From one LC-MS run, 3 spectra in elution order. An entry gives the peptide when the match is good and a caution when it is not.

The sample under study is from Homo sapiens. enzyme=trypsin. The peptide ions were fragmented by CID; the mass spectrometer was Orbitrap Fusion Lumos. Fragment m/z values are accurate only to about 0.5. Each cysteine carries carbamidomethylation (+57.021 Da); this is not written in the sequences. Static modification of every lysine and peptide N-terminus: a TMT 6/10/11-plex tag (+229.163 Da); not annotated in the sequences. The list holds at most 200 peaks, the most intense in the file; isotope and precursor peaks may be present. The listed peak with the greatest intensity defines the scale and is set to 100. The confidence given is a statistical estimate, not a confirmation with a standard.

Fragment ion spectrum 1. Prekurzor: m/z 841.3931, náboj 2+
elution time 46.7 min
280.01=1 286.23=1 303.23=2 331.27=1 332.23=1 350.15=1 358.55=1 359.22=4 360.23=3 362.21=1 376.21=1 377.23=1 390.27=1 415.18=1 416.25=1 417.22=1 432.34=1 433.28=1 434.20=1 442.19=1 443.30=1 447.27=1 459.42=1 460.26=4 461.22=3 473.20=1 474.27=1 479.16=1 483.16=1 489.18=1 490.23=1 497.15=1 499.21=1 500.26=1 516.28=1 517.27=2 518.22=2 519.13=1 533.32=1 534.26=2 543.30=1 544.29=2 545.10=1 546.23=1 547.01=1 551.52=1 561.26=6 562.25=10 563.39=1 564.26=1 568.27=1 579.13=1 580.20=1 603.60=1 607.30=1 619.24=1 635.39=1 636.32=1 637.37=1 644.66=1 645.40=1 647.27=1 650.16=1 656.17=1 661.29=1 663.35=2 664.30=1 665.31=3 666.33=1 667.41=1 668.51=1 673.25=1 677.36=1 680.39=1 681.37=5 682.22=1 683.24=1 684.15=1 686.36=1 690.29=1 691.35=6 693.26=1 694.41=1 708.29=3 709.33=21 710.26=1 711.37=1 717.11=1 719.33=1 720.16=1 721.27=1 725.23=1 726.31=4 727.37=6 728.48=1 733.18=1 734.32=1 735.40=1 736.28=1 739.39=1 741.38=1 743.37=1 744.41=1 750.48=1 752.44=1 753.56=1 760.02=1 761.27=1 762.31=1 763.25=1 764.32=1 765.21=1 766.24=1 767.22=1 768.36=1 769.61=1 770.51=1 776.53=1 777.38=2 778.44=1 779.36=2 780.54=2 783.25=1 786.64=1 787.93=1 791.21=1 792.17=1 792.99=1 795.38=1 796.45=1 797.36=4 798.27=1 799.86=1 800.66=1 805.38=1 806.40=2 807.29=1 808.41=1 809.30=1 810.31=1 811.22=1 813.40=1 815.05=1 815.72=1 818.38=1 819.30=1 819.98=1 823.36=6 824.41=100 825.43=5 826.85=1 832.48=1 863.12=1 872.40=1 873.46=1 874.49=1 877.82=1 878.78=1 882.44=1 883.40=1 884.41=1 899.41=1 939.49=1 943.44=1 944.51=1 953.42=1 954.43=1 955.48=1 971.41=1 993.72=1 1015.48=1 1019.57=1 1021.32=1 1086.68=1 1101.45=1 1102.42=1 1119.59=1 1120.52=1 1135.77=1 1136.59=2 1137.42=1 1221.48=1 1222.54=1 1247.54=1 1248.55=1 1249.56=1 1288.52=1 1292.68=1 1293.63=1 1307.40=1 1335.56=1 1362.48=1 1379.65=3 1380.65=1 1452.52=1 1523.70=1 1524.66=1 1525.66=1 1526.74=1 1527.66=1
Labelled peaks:
562.25	b3
1379.65	b10
544.29	b3-H2O
1380.65	b10+i
563.39	b3+i
545.10	b3-H2O+i
Top hit: CATTPNFDQDQR (more likely than not)

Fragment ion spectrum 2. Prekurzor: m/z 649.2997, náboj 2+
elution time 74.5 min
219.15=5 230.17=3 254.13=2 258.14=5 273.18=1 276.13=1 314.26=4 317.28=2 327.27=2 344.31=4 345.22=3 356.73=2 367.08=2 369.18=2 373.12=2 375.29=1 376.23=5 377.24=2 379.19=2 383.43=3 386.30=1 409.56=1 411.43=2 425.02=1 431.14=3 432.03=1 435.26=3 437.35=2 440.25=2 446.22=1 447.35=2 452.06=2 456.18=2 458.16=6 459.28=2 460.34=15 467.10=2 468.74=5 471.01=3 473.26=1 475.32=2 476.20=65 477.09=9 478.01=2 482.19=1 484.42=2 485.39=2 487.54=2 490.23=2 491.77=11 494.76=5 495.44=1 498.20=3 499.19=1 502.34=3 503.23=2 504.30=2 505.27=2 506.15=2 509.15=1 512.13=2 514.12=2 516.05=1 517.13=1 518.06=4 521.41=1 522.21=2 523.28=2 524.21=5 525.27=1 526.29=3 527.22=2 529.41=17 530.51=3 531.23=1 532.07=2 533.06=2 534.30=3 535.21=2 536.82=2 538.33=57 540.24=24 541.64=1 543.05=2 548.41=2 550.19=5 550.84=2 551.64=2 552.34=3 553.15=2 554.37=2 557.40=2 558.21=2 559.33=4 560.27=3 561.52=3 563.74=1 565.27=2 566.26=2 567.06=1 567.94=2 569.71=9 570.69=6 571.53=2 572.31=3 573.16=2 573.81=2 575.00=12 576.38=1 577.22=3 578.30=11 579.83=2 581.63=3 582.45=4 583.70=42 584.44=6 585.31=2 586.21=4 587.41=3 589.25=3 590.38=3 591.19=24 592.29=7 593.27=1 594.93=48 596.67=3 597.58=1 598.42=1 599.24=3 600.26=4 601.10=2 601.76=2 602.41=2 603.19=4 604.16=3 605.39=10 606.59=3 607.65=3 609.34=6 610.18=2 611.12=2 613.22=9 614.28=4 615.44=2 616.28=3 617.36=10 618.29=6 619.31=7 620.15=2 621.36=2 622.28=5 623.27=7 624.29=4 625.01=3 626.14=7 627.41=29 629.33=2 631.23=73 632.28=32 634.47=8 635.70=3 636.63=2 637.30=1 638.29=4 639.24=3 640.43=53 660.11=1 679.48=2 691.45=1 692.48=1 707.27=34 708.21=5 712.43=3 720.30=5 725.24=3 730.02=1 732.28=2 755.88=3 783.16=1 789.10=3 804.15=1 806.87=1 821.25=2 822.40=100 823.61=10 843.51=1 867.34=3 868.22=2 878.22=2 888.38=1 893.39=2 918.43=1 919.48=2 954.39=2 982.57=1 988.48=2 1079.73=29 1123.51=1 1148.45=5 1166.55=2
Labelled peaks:
822.40	b5
476.20	y4
640.43	prec-H2O²⁺
707.27	b4
591.19	y5
578.30	b3
477.09	y4+i
592.29	y5+i
458.16	y4-H2O
720.30	y6
708.21	b4+i
219.15	y2
1148.45	b8-H2O
431.14	b2
867.34	y7
1166.55	b8
954.39	y8
379.19	y3
459.28	y4-H2O+i
868.22	y7+i
432.03	b2+i
Top hit: NSFEDPCSL (almost certain)

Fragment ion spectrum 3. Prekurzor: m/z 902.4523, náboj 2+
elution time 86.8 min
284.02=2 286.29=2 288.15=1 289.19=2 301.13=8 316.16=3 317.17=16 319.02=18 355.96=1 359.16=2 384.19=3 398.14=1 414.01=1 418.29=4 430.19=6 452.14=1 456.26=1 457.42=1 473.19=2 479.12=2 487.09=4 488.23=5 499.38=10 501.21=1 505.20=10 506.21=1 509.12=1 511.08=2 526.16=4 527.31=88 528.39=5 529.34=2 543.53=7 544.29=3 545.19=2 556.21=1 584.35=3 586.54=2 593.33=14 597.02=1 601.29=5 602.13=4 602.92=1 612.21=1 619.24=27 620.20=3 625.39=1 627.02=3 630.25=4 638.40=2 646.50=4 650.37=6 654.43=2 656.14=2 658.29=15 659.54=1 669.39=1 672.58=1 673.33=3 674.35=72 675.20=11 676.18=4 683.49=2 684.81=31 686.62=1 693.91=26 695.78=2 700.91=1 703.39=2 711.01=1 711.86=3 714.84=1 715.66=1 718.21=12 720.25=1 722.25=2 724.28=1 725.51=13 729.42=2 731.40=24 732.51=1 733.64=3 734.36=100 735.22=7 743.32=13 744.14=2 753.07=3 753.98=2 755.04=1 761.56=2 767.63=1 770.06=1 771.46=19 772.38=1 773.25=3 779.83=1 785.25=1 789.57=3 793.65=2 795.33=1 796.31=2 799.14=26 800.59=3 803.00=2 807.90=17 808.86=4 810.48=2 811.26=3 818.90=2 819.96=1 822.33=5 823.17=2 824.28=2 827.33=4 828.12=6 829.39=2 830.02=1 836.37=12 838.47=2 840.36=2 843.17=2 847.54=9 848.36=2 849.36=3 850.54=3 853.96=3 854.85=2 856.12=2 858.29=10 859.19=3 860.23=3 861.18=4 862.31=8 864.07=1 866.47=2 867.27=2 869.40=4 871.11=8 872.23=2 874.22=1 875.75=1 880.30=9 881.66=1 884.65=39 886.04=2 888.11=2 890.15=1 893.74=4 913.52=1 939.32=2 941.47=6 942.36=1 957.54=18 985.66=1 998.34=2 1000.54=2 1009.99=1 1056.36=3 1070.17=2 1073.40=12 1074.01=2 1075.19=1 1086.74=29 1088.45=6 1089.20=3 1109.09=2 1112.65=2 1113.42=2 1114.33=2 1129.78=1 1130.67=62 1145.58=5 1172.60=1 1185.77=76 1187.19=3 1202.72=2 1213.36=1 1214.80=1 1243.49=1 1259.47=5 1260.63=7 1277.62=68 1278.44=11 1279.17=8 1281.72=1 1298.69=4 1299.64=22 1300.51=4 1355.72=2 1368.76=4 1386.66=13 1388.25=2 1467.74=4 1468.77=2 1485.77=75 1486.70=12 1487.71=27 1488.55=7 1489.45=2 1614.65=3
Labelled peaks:
527.31	b3
1185.77	b9
1485.77	b12
674.35	b4
1277.62	y12
1130.67	y11
619.24	y6
1487.71	y14
731.40	b5
1299.64	b10
957.54	b7
319.02	y3
317.17	b1
1386.66	b11
1073.40	y10
718.21	y7
1486.70	b12+i
1278.44	y12+i
675.20	b4+i
505.20	y5
499.38	a3
847.54	y8
301.13	y3-H2O
1488.55	y14+i
528.39	b3+i
488.23	y5-NH3
601.29	y6-H2O
1259.47	y12-H2O
1368.76	b11-H2O
1467.74	b12-H2O
1300.51	b10+i
418.29	y4
620.20	y6+i
829.39	y8-H2O
848.36	y8+i
810.48	b6-H2O
506.21	y5+i
732.51	b5+i
Top hit: SPIFGPEEVNSVEGN (almost certain)